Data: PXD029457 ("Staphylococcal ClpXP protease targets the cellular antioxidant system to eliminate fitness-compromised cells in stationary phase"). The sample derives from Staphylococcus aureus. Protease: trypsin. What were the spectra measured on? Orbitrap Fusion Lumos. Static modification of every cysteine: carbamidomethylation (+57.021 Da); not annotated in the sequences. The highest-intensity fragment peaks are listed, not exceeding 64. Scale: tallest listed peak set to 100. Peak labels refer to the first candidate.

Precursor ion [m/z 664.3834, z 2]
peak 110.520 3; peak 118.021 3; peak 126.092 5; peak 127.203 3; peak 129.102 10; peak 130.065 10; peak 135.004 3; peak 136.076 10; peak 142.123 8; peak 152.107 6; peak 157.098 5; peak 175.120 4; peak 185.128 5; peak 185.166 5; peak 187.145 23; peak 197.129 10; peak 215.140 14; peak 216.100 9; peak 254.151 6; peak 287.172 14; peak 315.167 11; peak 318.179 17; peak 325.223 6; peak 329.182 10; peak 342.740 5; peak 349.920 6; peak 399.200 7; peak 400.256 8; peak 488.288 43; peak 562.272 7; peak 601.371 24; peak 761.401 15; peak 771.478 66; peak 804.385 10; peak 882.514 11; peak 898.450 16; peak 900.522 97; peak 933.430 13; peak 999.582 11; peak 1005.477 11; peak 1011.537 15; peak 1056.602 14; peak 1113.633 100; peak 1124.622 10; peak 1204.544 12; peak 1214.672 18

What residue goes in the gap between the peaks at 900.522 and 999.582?
Observed 99.060, residue mass 99.068, matched to valine (V).

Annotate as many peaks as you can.
318.179 -> y3 +GNK, 488.288 -> y4 +K[Acetyl], 601.371 -> y5 +L, 771.478 -> y7 +GL, 900.522 -> y8 +E, 999.582 -> y9 +V, 1056.602 -> y10 +G, 1113.633 -> y11 +G, 1214.672 -> y12 +T, 215.140 -> b2 +LT, 329.182 -> b4 +GG, 129.102 -> y1-18, 882.514 -> y8-18, 197.129 -> b2-18, 254.151 -> b3-18, 187.145 -> a2, 157.098 -> int GV, 216.100 -> int TGG, 315.167 -> int TGGV, 126.092 -> immonium K(ac)-17

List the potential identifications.
1. LTGGVEGLLK[Acetyl]GNK: 90%